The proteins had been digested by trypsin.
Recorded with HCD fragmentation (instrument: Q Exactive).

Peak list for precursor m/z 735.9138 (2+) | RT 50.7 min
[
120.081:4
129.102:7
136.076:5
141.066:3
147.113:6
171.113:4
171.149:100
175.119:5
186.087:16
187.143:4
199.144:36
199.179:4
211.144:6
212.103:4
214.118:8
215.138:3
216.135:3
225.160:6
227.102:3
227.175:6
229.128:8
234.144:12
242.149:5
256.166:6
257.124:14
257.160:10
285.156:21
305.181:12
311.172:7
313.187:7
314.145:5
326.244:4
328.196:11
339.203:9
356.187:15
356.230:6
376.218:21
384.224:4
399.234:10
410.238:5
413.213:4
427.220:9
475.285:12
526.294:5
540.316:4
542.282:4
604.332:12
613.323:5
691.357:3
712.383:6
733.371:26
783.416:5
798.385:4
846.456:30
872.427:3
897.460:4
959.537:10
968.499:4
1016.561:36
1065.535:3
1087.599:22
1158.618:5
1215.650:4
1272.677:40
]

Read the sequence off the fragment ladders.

The neutral mass of the precursor (m/z 735.9138, 2+) is 1469.813 Da.

Beginning at water plus a proton (19.018), read the y ions from the C-terminus:
y1 147.113: +128.095 = K
y2 234.144: +87.031 = S
y3 305.181: +71.037 = A
y4 376.218: +71.037 = A
y5 475.285: +99.067 = V
y6 604.332: +129.047 = E
y7 733.371: +129.039 = E
y8 846.456: +113.085 = L/I
y9 959.537: +113.081 = L/I
y10 1016.561: +57.024 = G
y11 1087.599: +71.038 = A
y(n) 1215.650: +128.051 = a gap consistent with Q, or A + G
y(n) 1272.677: +57.027 = G
Subtracting the last y ion from MH+: 198.14 = a gap consistent with V + V

Stepping through the b ions from the N-terminus, beginning from a proton (1.007):
b2 199.144: +198.137 = a gap consistent with V + V
b3 256.166: +57.022 = G
b4 313.187: +57.021 = G
b5 384.224: +71.037 = A

Putting the steps together: (198.137 Da)GGAAGLLEEVAASK. This is not a full sequence. Mass does not tell L from I, so L stands for either.

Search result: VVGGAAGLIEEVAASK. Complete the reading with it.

The gap of 198.137 is VV, calculated 198.137.
Calculated mass 1469.809 Da; observed 1469.813 Da.

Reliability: very high
Interpreted peaks: 129.102 (y1-H2O), 147.113 (y1), 171.113 (int GL), 171.149 (a2), 186.087 (int GGA), 199.144 (b2), 199.179 (int LI-CO), 214.118 (int VGG), 216.135 (y2-H2O), 227.175 (int LI), 234.144 (y2), 242.149 (int AGL), 256.166 (b3), 257.124 (int GGAA), 285.156 (int VGGA), 305.181 (y3), 313.187 (b4), 356.230 (a5), 376.218 (y4), 384.224 (b5), 475.285 (y5), 604.332 (y6), 733.371 (y7), 846.456 (y8), 959.537 (y9), 1016.561 (y10), 1087.599 (y11), 1215.650 (y13), 1272.677 (y14)